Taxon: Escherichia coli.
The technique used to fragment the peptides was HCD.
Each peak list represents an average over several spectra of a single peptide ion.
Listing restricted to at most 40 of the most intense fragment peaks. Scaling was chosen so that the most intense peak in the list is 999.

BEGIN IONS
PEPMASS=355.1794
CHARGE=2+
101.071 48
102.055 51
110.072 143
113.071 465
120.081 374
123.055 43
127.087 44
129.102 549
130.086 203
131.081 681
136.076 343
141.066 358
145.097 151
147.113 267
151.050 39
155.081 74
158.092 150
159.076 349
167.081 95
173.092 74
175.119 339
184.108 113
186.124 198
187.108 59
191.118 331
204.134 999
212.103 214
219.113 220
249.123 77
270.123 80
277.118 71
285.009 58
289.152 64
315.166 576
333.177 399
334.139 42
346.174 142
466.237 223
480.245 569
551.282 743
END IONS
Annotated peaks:
y1 147.113
y2 204.134
y3 333.177
y4 480.245
y5 551.282
b2 159.076
y1-H2O 129.102
y1-NH3 130.086
y2-H2O 186.124
y2-NH3 187.108
y3-H2O 315.166
b2-H2O 141.066
b3-H2O 212.103
a2 131.081
p-H2O^2 346.174
int TA-CO 145.097
int TA-H2O 155.081
int TA 173.092
int AF-CO 191.118
int AF 219.113
int FE-CO 249.123
int FE 277.118
int FEG 334.139
immonium E 102.055
immonium F 120.081
Proposed peptide: GTAFEGK
Certainty: 0.99
PTMs: none; Elemental formula: C31H48N8O11; Share of listed intensity explained: 78%; From protein: Superoxide dismutase [Fe] (sodB, P0AGD3); Species: Escherichia coli; Residues the ladder does not order: G1-T2